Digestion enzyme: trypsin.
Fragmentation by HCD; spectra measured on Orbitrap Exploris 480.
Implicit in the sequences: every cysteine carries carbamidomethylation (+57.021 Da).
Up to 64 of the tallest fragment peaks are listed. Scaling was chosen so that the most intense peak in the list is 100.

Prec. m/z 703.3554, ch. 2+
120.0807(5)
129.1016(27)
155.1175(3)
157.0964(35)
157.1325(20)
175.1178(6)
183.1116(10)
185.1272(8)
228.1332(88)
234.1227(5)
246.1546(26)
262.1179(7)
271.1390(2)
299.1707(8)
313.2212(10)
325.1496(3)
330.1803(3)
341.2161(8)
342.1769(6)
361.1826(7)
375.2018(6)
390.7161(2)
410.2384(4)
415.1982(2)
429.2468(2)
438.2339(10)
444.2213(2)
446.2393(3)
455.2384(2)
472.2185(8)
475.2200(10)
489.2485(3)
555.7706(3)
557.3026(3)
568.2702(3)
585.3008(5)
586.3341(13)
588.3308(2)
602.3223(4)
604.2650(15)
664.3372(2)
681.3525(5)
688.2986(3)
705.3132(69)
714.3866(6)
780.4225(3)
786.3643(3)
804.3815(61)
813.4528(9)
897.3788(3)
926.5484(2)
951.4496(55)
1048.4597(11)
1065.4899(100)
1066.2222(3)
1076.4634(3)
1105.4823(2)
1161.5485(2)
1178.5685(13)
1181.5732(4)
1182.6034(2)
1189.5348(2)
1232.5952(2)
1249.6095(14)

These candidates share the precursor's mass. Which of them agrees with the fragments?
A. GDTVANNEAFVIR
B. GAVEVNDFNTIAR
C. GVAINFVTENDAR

Option C.

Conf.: 99%
Assigned peaks:
* 120.0807 = imm(F)
* 129.1016 = a2
* 157.0964 = b2
* 157.1325 = AI-CO internal
* 175.1178 = y1
* 185.1272 = AI internal
* 228.1332 = b3
* 234.1227 = NF-CO internal
* 246.1546 = y2
* 262.1179 = NF internal
* 299.1707 = AIN internal
* 313.2212 = a4
* 341.2161 = b4
* 361.1826 = y3
* 375.2018 = INF internal
* 438.2339 = b5-NH3
* 446.2393 = AINF internal
* 475.2200 = y4
* 585.3008 = b6-NH3
* 602.3223 = b6
* 604.2650 = y5
* 705.3132 = y6
* 786.3643 = y7-H2O
* 804.3815 = y7
* 951.4496 = y8
* 1048.4597 = y9-NH3
* 1065.4899 = y9
* 1161.5485 = y10-NH3
* 1178.5685 = y10
* 1249.6095 = y11